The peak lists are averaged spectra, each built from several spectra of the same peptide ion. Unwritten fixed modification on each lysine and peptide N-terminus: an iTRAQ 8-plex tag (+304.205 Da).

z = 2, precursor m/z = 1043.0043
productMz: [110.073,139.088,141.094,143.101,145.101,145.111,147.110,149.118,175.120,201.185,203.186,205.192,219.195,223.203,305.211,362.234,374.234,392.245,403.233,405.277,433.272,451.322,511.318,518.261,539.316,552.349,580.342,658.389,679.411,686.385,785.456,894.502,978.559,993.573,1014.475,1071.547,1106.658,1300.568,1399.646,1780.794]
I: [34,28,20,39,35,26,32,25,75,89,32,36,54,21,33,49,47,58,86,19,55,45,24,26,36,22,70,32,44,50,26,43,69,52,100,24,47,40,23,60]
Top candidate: SFFVGNDHMVEDVER (0.99)
Mods: only the fixed ones | Elemental formula: C84[13C]7H137N24[15N]O29S | Calculated mass: 2083.9940 Da | Source protein: Fructose-1,6-bisphosphatase class 1 (fbp, P0A993) | Location: 310-324 | Order taken from the database: G5-D7, H8-E11, V13-E14
Fragment annotation: 175.120: y1+; 403.233: y3+; 518.261: y4+; 1014.475: y8+; 1300.568: y11+; 1399.646: y12+; 392.245: b1+; 539.316: b2+; 686.385: b3+; 785.456: b4+; 1071.547: b7+; 511.318: a2+; 658.389: a3+; 110.073: imm. H; 305.211: cleaved tag

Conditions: The sample was prepared from Escherichia coli. The technique used to fragment the peptides was HCD.